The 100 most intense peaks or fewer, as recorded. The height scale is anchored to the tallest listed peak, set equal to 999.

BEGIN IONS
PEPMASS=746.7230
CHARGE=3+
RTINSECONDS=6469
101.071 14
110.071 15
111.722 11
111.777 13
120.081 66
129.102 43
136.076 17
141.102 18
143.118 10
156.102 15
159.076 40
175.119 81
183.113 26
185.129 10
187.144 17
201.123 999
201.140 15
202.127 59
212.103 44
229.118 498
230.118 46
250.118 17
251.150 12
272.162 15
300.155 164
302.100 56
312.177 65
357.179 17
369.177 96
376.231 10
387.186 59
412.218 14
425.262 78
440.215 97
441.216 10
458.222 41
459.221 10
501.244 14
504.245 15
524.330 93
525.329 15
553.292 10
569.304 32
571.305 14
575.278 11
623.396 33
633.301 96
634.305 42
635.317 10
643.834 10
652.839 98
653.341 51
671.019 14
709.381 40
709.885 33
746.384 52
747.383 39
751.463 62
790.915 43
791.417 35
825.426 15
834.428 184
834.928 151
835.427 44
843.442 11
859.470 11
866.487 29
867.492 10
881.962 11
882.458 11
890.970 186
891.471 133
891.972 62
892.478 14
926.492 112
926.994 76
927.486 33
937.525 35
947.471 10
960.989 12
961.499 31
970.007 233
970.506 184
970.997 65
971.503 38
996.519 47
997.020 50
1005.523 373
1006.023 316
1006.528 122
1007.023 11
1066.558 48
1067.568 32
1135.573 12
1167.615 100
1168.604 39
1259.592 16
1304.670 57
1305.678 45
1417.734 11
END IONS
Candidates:
1) DIASALSYLHTEADQVVIHR [0.99]
Mods: none
Chemical formula: C98H156N28O32
Theoretical neutral mass: 2237.1440 Da
Intensity explained: 85%
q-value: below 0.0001
Observed mass: 2237.147 Da
Fragment assignments:
* 101.071 = imm Q
* 110.071 = imm H
* 136.076 = imm Y
* 159.076 = AS internal
* 175.119 = y1
* 185.129 = IA internal
* 201.123 = a2
* 202.127 = a2 13C
* 229.118 = b2
* 251.150 = LH internal
* 272.162 = a3
* 300.155 = b3
* 312.177 = y2
* 369.177 = b4-H2O
* 376.231 = y6²⁺
* 387.186 = b4
* 425.262 = y3
* 440.215 = b5-H2O
* 441.216 = b5-H2O 13C
* 458.222 = b5
* 501.244 = SYLH internal
* 524.330 = y4
* 525.329 = y4 13C
* 553.292 = b6-H2O
* 571.305 = b6
* 623.396 = y5
* 643.834 = y11-H2O²⁺
* 652.839 = y11²⁺
* 653.341 = y11²⁺ 13C
* 709.381 = y12²⁺
* 709.885 = y12²⁺ 13C
* 751.463 = y6
* 790.915 = y13²⁺
* 791.417 = y13²⁺ 13C
* 825.426 = y14-H2O²⁺
* 834.428 = y14²⁺
* 834.928 = y14²⁺ 13C
* 835.427 = y14²⁺ 13C2
* 866.487 = y7
* 867.492 = y7 13C
* 881.962 = y15-H2O²⁺
* 882.458 = y15-H2O²⁺ 13C
* 890.970 = y15²⁺
* 891.471 = y15²⁺ 13C
* 891.972 = y15²⁺ 13C2
* 892.478 = y15²⁺ 13C3
* 926.492 = y16²⁺
* 926.994 = y16²⁺ 13C
* 937.525 = y8
* 960.989 = y17-H2O²⁺
* 961.499 = y17-NH3²⁺
* 970.007 = y17²⁺
* 970.506 = y17²⁺ 13C
* 996.519 = y18-H2O²⁺
* 997.020 = y18-H2O²⁺ 13C
* 1005.523 = y18²⁺
* 1006.023 = y18²⁺ 13C
* 1006.528 = y18²⁺ 13C2
* 1007.023 = y18²⁺ 13C3
* 1066.558 = y9
* 1067.568 = y9 13C
* 1167.615 = y10
* 1304.670 = y11
* 1305.678 = y11 13C
* 1417.734 = y12

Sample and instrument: The sample was obtained from Arabidopsis thaliana. Proteins were digested with trypsin. Precursors were fragmented using HCD; instrument: Q Exactive HF.